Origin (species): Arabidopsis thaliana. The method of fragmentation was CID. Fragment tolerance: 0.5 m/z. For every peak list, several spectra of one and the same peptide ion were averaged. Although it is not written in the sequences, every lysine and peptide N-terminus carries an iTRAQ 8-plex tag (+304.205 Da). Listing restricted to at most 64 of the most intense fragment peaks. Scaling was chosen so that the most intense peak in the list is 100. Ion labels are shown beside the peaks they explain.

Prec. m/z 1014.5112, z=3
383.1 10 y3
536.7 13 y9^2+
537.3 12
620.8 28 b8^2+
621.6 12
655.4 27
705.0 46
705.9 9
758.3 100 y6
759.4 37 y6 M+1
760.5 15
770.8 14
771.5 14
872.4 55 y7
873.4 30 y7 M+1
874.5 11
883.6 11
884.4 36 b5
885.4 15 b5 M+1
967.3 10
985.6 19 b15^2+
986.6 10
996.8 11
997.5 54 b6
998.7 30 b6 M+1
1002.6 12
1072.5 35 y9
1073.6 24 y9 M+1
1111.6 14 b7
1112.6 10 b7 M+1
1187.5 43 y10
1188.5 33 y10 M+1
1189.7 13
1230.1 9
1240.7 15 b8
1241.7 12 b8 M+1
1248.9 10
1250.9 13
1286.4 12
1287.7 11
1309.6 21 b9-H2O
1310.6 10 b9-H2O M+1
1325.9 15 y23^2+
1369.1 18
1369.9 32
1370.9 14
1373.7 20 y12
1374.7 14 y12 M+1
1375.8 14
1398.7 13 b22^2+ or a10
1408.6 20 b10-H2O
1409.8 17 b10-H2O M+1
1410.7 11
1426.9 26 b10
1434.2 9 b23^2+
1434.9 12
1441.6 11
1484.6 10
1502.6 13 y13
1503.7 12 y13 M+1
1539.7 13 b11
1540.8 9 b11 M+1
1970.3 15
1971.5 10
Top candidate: SYSEIINESVIESVDSLNPFMHAR
Certainty: 99%
Close rivals: nothing close
Modified residues: only the fixed ones
Molecular formula: C126[13C]7H209N34[15N]O44S
Bond coverage: 14 of 23
Protein's organism: Arabidopsis thaliana
Order taken from the database: Y2-I5, S9-V10, S13-V14, S16-L17, P19-M21, H22-A23